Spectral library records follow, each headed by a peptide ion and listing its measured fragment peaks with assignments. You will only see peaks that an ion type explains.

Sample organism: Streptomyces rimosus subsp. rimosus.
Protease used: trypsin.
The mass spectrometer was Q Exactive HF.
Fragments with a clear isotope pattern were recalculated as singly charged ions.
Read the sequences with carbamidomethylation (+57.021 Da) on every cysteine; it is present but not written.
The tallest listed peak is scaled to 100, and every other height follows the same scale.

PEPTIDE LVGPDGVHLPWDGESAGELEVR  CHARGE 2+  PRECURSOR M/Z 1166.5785
175.1193:8 (y1),
185.1644:2 (a2),
223.1544:2 (int(HL-CO)),
243.1331:2 (int(EL)),
251.1509:4 (int(HL)),
270.1086:2 (int(GPD)),
274.1877:5 (y2),
294.1554:2 (int(GVH)),
369.1767:1 (int(VGPD)),
407.2395:2 (int(GVHL)),
516.3148:3 (y4),
610.3549:2 (a7),
638.3473:3 (b7),
747.4150:6 (a8),
775.4120:19 (b8),
870.4805:2 (b9-H2O),
888.4951:32 (b9),
972.4614:2 (y9-NH3),
1046.5135:24 (y10),
1051.5037:1 (y20-H2O^2+),
1157.5769:5 (precursor-H2O^2+),
1158.0627:6 (precursor-NH3^2+),
1161.5458:5 (y11),
1286.6669:4 (b12),
1347.6128:2 (y12),
1426.6483:2 (y13-H2O),
1444.6727:100 (y13),
1557.7546:19 (y14),
1694.8187:20 (y15),
1850.8977:7 (y17),
2120.0095:14 (y20),
2219.0662:2 (y21)
Match probability: 99%

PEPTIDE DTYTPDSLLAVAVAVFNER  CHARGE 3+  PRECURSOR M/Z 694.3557
143.1184:23 (int(AV-CO)),
157.1331:6 (int(LA-CO)),
171.1134:21 (int(AV)),
173.1295:5 (int(SL-CO)),
175.1196:44 (y1),
183.1132:5 (int(SL-H2O)),
185.1285:8 (int(LA)),
189.0871:16 (a2),
199.0715:6 (b2-H2O),
201.1230:11 (int(SL)),
213.0866:10 (int(PD)),
216.0976:7 (int(NE-CO)),
217.0820:18 (b2),
237.1238:6 (int(TY-CO)),
242.1511:16 (int(AVA)),
244.0939:6 (int(NE)),
247.1085:5 (int(TY-H2O)),
265.1187:20 (int(TY)),
282.1089:6 (int(PDS-H2O)),
287.1356:5 (y2-NH3),
300.1199:14 (int(PDS)),
341.2198:6 (int(AVAV)),
362.1352:24 (b3-H2O),
401.1776:7 (y3-NH3),
413.2033:5 (int(PDSL)),
418.2064:13 (y3),
463.1815:5 (b4-H2O),
481.1936:13 (b4),
526.2894:10 (int(PDSLL)),
565.2744:50 (y4),
597.3240:23 (int(PDSLLA)),
664.3445:78 (y5),
735.3796:100 (y6),
834.4487:64 (y7),
875.3900:9 (b8-H2O),
893.3944:7 (b8),
905.4864:83 (y8),
1004.5535:39 (y9),
1059.5073:11 (b10-H2O),
1075.5897:35 (y10),
1188.6876:7 (y11)
Match probability: 99%

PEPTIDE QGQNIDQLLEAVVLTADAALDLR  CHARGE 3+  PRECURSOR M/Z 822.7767
171.1130:3 (int(AV)),
173.0923:4 (int(TA)),
175.1194:13 (y1),
185.1652:4 (int(VL-CO)),
186.0873:2 (b2),
187.1449:2 (int(LT-CO)),
197.1290:3 (int(LT-H2O)),
201.0874:4 (int(EA)),
213.1600:3 (int(VL)),
215.1393:4 (int(LT)),
227.1754:2 (int(LL)),
229.1183:2 (int(ID)),
243.1342:14 (int(LE)),
244.0928:3 (int(DQ)),
271.1758:3 (y2-NH3),
288.1192:3 (int(TAD)),
288.2034:72 (y2),
296.1962:4 (int(VLT-H2O)),
297.1196:8 (b3-NH3),
300.1565:5 (int(EAV)),
314.1715:5 (int(LEA)),
314.2080:2 (int(VLT)),
356.2193:4 (int(LLE)),
357.1771:5 (int(IDQ)),
371.1923:2 (int(DAAL)),
386.2037:2 (y3-NH3),
401.2026:3 (int(LTAD)),
403.2304:11 (y3),
411.1621:5 (b4-NH3),
413.2415:2 (int(LEAV)),
428.1868:3 (b4),
470.2614:3 (int(IDQL)),
513.2812:2 (a5),
516.3154:10 (y4),
523.2624:2 (b5-H2O),
524.2471:20 (b5-NH3),
541.2740:19 (b5),
587.3524:14 (y5),
638.2842:3 (b6-H2O),
639.2748:3 (b6-NH3),
656.2966:7 (b6),
658.3896:42 (y6),
767.3320:8 (b7-NH3),
773.4152:50 (y7),
784.3588:28 (b7),
844.4532:59 (y8),
869.4489:2 (a8),
879.4329:5 (b8-H2O),
880.4186:26 (b8-NH3),
897.4434:75 (b8),
927.4912:4 (y9-H2O),
945.5010:100 (y9),
992.5179:3 (b9-H2O),
993.5066:15 (b9-NH3),
1010.5291:58 (b9),
1040.5765:9 (y10-H2O),
1058.5847:69 (y10),
1121.5591:3 (b10-H2O),
1122.5477:13 (b10-NH3),
1139.5703:54 (b10),
1157.6539:48 (y11),
1192.5887:23 (b11-H2O),
1210.6071:75 (b11),
1256.7189:11 (y12),
1291.6685:3 (b12-H2O),
1292.6562:4 (b12-NH3),
1309.6760:27 (b12),
1327.7596:3 (y13),
1408.7423:6 (b13),
1456.7955:3 (y14)
Match probability: 99%